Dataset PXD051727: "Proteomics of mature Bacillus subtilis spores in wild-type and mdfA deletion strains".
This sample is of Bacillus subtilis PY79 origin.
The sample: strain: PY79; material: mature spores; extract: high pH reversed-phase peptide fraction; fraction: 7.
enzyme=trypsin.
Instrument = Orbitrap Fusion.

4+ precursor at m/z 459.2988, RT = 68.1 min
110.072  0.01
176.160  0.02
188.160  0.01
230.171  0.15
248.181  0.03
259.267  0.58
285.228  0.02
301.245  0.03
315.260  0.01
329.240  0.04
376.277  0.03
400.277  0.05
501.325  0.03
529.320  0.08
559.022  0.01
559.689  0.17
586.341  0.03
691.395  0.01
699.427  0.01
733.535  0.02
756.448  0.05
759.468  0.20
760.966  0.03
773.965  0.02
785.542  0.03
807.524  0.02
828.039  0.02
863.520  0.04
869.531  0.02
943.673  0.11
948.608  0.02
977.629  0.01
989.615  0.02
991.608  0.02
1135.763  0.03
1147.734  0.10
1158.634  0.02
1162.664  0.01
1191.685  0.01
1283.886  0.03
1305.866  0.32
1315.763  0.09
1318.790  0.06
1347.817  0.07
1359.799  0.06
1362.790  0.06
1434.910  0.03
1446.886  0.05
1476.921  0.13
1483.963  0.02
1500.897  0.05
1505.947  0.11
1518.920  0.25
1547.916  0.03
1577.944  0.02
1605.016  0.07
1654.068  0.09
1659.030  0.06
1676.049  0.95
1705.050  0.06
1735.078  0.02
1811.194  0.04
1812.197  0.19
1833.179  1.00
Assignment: unidentified
Precursor neutral mass: 1833.166 Da